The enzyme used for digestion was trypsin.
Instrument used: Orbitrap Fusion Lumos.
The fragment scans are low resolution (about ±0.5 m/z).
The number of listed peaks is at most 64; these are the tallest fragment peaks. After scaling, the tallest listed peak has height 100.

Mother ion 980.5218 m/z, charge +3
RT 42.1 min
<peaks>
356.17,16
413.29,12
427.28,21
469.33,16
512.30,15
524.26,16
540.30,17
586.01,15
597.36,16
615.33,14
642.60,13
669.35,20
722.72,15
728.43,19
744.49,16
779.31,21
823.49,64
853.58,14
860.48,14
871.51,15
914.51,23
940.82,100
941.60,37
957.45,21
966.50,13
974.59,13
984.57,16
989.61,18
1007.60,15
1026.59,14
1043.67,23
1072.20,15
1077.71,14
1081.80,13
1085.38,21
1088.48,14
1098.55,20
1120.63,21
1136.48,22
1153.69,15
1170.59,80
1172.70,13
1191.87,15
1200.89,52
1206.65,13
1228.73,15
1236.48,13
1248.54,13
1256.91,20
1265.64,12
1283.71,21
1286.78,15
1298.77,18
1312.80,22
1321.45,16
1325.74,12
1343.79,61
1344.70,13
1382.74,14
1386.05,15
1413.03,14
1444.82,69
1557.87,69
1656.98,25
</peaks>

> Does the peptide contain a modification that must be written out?
None to report.

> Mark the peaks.
615.33 [y5]; 728.43 [y6 +I]; 914.51 [y8 +GE]; 1043.67 [y9 +E]; 1286.78 [y11 +DQ]; 1343.79 [y12 +G]; 1444.82 [y13 +T]; 1557.87 [y14 +L]; 1656.98 [y15 +V]; 1136.48 [y21^2]; 1200.89 [y22^2 +E]; 427.28 [b4]; 540.30 [b5 +I]; 669.35 [b6 +E]; 871.51 [b8 +TT]; 984.57 [b9 +L]; 1170.59 [b11 +AD]; 1283.71 [b12 +L]; 1382.74 [b13 +V]; 1153.69 [y10-H2O]; 1325.74 [y12-H2O]; 1191.87 [y22-H2O^2]; 1312.80 [y24-H2O^2]; 966.50 [b9-H2O]; 1265.64 [b12-H2O]; 512.30 [a5]; 974.59 [p-H2O^3]; 1344.70 [y12+i]

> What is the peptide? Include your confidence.
  APEEIETTLADLVLTGDQEGEIQKIVK [99%]